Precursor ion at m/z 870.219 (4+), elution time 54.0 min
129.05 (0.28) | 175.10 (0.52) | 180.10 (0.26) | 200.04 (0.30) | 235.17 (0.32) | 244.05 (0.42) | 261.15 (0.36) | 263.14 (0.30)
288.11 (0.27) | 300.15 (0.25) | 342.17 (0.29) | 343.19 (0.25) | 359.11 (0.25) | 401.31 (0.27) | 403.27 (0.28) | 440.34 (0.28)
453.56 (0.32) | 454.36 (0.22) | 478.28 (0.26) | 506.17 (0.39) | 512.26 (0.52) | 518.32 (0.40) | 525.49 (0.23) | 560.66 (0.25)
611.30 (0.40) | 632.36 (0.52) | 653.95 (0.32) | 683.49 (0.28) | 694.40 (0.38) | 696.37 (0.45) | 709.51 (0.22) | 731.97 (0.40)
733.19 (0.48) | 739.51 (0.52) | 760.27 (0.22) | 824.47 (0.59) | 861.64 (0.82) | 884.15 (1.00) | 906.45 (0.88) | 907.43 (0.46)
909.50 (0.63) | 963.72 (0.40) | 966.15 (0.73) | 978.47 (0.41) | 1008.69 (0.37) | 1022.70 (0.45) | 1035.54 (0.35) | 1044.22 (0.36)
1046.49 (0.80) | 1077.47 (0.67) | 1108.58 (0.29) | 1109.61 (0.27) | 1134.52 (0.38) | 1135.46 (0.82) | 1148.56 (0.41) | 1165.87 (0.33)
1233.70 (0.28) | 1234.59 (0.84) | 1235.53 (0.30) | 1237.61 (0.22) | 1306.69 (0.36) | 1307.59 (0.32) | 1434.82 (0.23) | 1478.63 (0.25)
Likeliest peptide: AAAQPHRFVGIN[+0.9840]QAGQVALLQTQGNPDGHVILR
Chance of being right: 75%
Alternative assignments: AAAQPHRFVGINQ[+0.9840]AGQVALLQTQGNPDGHVILR, 20%
Measured neutral mass: 3476.847 Da
Fragment ions for the leading candidate: y1 = 175.10, y2 = 288.11, b4 = 342.17, y3 = 401.31, b8++ = 440.34, b10++ = 518.32, y17+++ = 611.30, b12++ = 632.36, y18+++ or y12++ = 653.95, y6 = 694.40, b13++ or y20+++ = 696.37, b14++ = 731.97, b15++ = 760.27, b16++ = 824.47, y8 = 906.45, y8 iso1 = 907.43, b18++ = 909.50, b19++ = 966.15, b9 = 978.47, y19++ = 1008.69, b20++ = 1022.70, b10 = 1035.54, y20++ = 1044.22, y29+++ = 1046.49, y10 = 1077.47, y21++ = 1108.58, b11 = 1148.56, y22++ = 1165.87, y12 = 1306.69, y12 iso1 = 1307.59, y13 = 1434.82

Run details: Digest: trypsin. Fragmentation by HCD; spectra measured on Orbitrap Fusion. Fragments were measured at unit resolution, so match them within 0.5 m/z.